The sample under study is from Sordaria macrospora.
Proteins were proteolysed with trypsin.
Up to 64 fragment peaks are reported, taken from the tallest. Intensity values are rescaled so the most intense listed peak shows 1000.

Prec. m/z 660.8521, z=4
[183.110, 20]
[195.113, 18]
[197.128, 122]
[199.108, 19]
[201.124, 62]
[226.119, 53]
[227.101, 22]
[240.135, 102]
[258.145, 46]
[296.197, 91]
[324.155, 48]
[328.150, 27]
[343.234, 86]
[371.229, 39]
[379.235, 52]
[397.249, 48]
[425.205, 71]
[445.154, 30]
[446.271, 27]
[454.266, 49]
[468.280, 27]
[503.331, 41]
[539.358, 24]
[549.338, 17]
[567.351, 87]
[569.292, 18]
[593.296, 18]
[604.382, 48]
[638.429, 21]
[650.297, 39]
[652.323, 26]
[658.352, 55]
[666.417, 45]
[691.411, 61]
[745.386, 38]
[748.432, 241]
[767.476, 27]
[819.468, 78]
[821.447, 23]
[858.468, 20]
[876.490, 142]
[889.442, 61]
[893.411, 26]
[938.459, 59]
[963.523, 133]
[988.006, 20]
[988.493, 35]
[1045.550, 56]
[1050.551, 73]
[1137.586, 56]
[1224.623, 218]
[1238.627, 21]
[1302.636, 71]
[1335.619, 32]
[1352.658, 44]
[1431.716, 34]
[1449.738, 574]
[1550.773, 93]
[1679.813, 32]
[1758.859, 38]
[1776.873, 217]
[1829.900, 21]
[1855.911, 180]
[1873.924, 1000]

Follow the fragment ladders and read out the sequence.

Precursor record: m/z 660.8521 | charge 4+ | neutral mass 2639.379 Da.

From a start of water plus a proton (19.018), the y ions read from the C-terminal end:
y(n) 503.331: +484.313 = a gap that this step does not resolve
y(n) 604.382: +101.051 = T
y(n) 691.411: +87.029 = S
y(n) 748.432: +57.021 = G
y(n) 819.468: +71.036 = A
y(n) 876.490: +57.022 = G
y(n) 963.523: +87.033 = S
y(n) 1050.551: +87.028 = S
y(n) 1137.586: +87.035 = S
y(n) 1224.623: +87.037 = S
y(n) 1449.738: +225.115 = tentatively P + Q, order unknown
y(n) 1550.773: +101.035 = T
y(n) 1679.813: +129.040 = E
y(n) 1776.873: +97.060 = P
y(n) 1873.924: +97.051 = P
Whole peptide (MH+) minus the last y ion: 766.46 = a gap that this step does not resolve

Here is the b series, read from the N-terminus and starting from a proton (1.007):
b2 201.124: +200.117 = tentatively L/I + S, or T + V, order unknown
b3 258.145: +57.021 = G
b4 371.229: +113.084 = L/I
b5 468.280: +97.051 = P
b6 567.351: +99.071 = V
b7 666.417: +99.066 = V

Across the two ladders, b 666.417 to the complement of y 1873.924: 101.05 = T

These steps get as far as <200.117>GLPVVTPPET<225.115>SSSSGAGST<484.313>, leaving the gaps open. L = Leu or Ile.

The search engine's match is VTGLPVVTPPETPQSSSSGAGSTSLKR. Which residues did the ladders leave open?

200.117: VT, 200.116 by calculation
225.115: PQ, 225.111 by calculation
484.313: SLKR, 484.312 by calculation
Total: 2639.377 Da calculated, 2639.379 Da from the precursor.

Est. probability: 99%
Assigned peaks: 503.331 [y4]; 604.382 [y5]; 691.411 [y6]; 748.432 [y7]; 819.468 [y8]; 876.490 [y9]; 963.523 [y10]; 1050.551 [y11]; 1137.586 [y12]; 569.292 [y12^2]; 1224.623 [y13]; 1449.738 [y15]; 1550.773 [y16]; 1679.813 [y17]; 1776.873 [y18]; 1873.924 [y19]; 201.124 [b2]; 258.145 [b3]; 371.229 [b4]; 468.280 [b5]; 567.351 [b6]; 666.417 [b7]; 1431.716 [y15-H2O]; 1758.859 [y18-H2O]; 1855.911 [y19-H2O]; 240.135 [b3-H2O]; 549.338 [b6-H2O]; 343.234 [a4]; 539.358 [a6]; 638.429 [a7]; 195.113 [int. PP]; 197.128 [int. PV]; 199.108 [int. TP]; 226.119 [int. PQ]; 227.101 [int. PE]; 296.197 [int. PVV]; 324.155 [int. PPE]; 328.150 [int. PET]; 425.205 [int. TPPE]